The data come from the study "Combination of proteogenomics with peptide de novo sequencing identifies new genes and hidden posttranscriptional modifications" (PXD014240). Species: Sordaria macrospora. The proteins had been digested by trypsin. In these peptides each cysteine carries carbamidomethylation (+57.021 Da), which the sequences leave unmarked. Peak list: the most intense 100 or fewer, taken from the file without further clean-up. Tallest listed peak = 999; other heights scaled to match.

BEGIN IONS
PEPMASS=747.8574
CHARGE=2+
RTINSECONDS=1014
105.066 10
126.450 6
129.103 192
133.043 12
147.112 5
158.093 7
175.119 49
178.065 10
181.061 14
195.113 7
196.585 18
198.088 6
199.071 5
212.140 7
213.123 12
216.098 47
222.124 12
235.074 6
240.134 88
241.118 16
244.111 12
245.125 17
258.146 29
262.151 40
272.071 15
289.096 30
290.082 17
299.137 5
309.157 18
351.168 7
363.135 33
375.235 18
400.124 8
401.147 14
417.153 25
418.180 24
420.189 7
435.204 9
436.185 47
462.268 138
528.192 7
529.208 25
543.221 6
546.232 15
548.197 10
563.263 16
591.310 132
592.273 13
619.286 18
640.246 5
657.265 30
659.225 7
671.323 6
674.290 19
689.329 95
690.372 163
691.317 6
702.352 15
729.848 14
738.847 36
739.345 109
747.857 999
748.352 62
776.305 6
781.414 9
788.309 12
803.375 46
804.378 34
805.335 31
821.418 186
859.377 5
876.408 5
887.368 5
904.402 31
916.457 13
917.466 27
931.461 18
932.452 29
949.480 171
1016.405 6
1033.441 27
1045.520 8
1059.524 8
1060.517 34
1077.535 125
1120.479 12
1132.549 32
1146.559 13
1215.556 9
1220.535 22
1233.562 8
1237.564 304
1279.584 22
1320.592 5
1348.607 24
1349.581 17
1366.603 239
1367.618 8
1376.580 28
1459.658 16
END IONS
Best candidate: KECQQMVESLSR
Confidence: almost certain, 99%
Mods: only the fixed ones; Elemental formula: C59H103N19O22S2; Calculated monoisotopic mass: 1493.6966 Da; Mass error: +2.4 ppm; Protein: Vacuolar protein sorting-associated protein 1 (SMACR_04485, A0A8S8ZX08); Residues whose order the peaks leave open: none
Ion assignments: 747.857 parent++, 1237.564 y10, 1366.603 y11, 821.418 y7, 949.480 y8, 690.372 y6, 462.268 y4, 591.310 y5, 1077.535 y9, 739.345 parent-NH3++, 240.134 b2-H2O, 748.352 parent++ iso1, 175.119 y1, 262.151 y2, 738.847 parent-H2O++, 1060.517 y9-NH3, 805.335 b6, 904.402 b7, 657.265 b5-NH3, 289.096 internal CQ, 258.146 b2, 932.452 y8-NH3, 1033.441 b8, 417.153 internal CQQ, 529.208 b4-NH3, 1348.607 y11-H2O, 418.180 b3, 1220.535 y10-NH3, 674.290 b5, 375.235 y3, 619.286 y10++, 931.461 y8-H2O, 1349.581 y11-NH3, 290.082 internal EC, 245.125 y2-NH3, 241.118 b2-NH3, 272.071 internal EC-H2O, 546.232 b4, 401.147 b3-NH3, 788.309 b6-NH3, 133.043 C(cam) immonium, 1120.479 b9, 548.197 internal CQQM, 1215.556 b10-H2O, 1367.618 y11 iso1, 1233.562 b10, 1059.524 y9-H2O, 158.093 y1-NH3, 1016.405 b8-NH3, 1320.592 b11, 887.368 b7-NH3, 876.408 a7
Likely co-fragmented peptide: SQM(+15.99)SQINPGVCEK, charge 2, m/z 747.34; its peaks: 147.112 y1, 216.098 b2, 363.135 b3, 436.185 y3, 592.273 y5, 689.329 y6, 803.375 y7, 916.457 y8